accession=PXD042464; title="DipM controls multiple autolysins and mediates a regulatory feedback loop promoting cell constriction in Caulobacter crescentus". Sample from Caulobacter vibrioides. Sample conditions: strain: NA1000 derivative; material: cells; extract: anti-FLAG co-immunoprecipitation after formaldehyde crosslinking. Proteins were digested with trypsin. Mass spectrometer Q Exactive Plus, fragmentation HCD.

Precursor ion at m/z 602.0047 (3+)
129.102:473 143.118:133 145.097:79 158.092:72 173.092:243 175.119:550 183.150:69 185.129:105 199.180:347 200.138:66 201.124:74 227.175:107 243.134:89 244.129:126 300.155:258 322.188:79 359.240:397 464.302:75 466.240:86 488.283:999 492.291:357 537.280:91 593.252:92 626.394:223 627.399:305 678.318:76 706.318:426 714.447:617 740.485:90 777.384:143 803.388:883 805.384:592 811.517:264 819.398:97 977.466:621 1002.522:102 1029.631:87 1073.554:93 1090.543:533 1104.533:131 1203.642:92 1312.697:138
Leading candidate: GLIAHPDDTGLLLELAR (confidence 0.99)
Modifications: none
Molecular formula: C80H134N22O25
Calculated mass: 1802.9890 Da
Error: +1.8 ppm
Intensity explained: 51%
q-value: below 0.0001
Protein: Flp pilus assembly protein TadD (CCNA_03033, A0A0H3CAK5)
Residues: 103-119
Measured neutral mass: 1802.992 Da
Labelled peaks:
175.12,y1
359.24,y3
488.28,y4
714.45,y6
1312.70,y12
492.29,b5
819.40,b8
977.47,b10
1090.54,b11
1203.64,b12
158.09,y1-NH3
143.12,a2
185.13,internal-IA
199.18,internal-LI-CO
227.18,internal-LI
243.13,internal-LE
322.19,internal-IAH